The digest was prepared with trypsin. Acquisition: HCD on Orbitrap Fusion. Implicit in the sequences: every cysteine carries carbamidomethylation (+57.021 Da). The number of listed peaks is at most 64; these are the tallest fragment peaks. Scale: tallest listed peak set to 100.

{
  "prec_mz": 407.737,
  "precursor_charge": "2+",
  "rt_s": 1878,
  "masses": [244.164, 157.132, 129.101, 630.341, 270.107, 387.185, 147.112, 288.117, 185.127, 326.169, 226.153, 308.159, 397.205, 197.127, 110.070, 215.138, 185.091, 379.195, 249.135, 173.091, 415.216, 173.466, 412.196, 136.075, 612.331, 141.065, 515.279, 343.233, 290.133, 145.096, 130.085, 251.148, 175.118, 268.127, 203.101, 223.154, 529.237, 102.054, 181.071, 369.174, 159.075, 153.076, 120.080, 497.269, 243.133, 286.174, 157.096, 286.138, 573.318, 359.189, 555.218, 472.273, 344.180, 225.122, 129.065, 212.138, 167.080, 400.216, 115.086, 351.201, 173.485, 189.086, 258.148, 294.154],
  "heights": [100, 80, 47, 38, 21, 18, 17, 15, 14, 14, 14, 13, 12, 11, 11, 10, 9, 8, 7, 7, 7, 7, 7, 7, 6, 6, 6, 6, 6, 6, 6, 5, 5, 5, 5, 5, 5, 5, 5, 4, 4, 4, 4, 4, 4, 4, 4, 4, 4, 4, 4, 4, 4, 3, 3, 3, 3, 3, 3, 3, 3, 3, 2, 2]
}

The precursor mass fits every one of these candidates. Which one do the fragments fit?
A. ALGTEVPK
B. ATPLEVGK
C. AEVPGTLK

The answer is A, ALGTEVPK.

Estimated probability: 99%
Identified fragments:
147.112	y1+
244.164	y2+
343.233	y3+
472.273	y4+
573.318	y5+
630.341	y6+
185.127	b2+
129.101	y1-H2O+
130.085	y1-NH3+
226.153	y2-H2O+
612.331	y6-H2O+
157.132	a2+
141.065	internal GT-H2O
159.075	internal GT
197.127	internal VP
270.107	internal GTE-H2O
288.117	internal GTE
308.159	internal EVP-H2O
326.169	internal EVP
387.185	internal GTEV
102.054	imm. E